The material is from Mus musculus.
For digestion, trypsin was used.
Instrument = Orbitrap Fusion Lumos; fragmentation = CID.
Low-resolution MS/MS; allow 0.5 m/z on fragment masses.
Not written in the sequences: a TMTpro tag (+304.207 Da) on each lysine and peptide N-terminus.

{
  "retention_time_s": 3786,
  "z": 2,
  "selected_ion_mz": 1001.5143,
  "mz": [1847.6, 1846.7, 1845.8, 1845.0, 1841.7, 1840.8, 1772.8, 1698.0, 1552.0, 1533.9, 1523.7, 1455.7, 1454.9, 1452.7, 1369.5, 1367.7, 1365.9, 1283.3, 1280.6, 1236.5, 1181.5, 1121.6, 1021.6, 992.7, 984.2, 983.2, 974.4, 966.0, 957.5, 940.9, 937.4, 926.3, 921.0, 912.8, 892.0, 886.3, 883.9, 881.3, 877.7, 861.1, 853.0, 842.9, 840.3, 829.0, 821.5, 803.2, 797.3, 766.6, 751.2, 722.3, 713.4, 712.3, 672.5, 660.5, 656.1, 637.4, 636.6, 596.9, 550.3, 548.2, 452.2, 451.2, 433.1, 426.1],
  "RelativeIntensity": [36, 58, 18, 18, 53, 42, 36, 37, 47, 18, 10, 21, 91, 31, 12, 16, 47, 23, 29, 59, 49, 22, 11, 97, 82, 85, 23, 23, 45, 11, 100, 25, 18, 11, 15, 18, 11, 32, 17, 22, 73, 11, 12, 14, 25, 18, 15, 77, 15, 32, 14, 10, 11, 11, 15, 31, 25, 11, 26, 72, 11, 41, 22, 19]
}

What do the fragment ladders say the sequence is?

A precursor at m/z 1001.5143 with charge 2+ means a neutral mass of 2001.014 Da.

y ions: C-terminus first, starting mass water plus a proton (19.018):
y1 451.2: +432.2 = K(+304.21)
y2 550.3: +99.1 = V
y3 637.4: +87.1 = S
y4 766.6: +129.2 = E
y5 881.3: +114.7 = D
y? 1181.5: +300.2 = a gap that could be H + Y, or N + W
y? 1280.6: +99.1 = V
y? 1367.7: +87.1 = S
y? 1454.9: +87.2 = S
Last y -> MH+ (whole peptide): 547.1 = a gap that could be D + Q, or E + N, or G + W, or R + S, after taking off the terminal +304.21

With a proton (1.007) as the starting point, the b ladder from the N-terminus reads:
b1 433.1: +432.1 = Q with the terminal +304.21
b2 548.2: +115.1 = D
b4 722.3: +174.1 = a gap that could be A + C, or S + S
b5 821.5: +99.2 = V
b? 1121.6: +300.1 = a gap that could be H + Y, or N + W
b? 1236.5: +114.9 = D
b? 1452.7: +216.2 = a gap that could be C + L/I, or D + T, or E + S
Final b -> MH+ less water: 531.3 = a gap that could be K(+304.21) + V

Together the steps give QDSSV[300.1 Da]DESVK, with each open stretch written as its mass.

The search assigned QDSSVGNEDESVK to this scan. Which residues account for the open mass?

Gap 300.1 -> GNE (300.107)
Its calculated mass is 2001.015 Da, and the precursor gives 2001.014.

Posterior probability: 99%
Identified fragments: [(433.1, "b1"), (451.2, "y1"), (452.2, "y1 13C"), (548.2, "b2"), (550.3, "y2"), (637.4, "y3"), (722.3, "b4"), (766.6, "y4"), (803.2, "b5-H2O"), (821.5, "b5"), (881.3, "y5"), (974.4, "b7-H2O"), (992.7, "p-H2O++"), (1121.6, "b8"), (1181.5, "y8"), (1236.5, "b9"), (1280.6, "y9"), (1367.7, "y10"), (1452.7, "b11"), (1454.9, "y11"), (1455.7, "y11 13C"), (1523.7, "a12")]